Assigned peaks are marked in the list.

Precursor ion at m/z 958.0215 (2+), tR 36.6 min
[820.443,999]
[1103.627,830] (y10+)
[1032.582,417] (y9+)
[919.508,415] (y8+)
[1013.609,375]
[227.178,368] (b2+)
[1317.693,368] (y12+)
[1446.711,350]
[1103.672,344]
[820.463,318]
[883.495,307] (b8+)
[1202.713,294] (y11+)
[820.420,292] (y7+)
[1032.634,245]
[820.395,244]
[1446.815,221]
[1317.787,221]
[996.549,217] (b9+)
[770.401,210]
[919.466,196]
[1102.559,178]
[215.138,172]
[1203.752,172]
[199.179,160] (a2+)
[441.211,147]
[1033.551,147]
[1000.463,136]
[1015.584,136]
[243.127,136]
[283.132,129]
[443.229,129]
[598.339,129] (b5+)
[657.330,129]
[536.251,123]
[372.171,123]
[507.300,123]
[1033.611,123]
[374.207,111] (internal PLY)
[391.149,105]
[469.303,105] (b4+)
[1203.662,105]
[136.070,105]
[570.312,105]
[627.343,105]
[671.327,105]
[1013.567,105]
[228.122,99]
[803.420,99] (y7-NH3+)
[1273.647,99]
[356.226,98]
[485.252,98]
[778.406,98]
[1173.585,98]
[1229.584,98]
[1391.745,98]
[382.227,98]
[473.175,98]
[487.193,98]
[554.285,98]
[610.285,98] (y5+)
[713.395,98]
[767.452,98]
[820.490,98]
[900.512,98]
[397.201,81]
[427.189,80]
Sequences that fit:
- LLLEEDVALVPLYQSGR | 0.90
Modified residues: none
Formula: C87H143N21O27
Calculated monoisotopic mass: 1914.0462 Da
Precursor mass error: -9.3 ppm
Bond coverage: 9 of 16
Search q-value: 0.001
Observed mass: 1914.028 Da
Order not shown by the fragments: L3-E4, P11-L12, Y13-R17

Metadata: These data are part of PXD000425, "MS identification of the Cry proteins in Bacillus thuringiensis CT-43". Sampled organism(s): Bacillus thuringiensis. Experimental condition: strain: CT-43. The protease used was trypsin.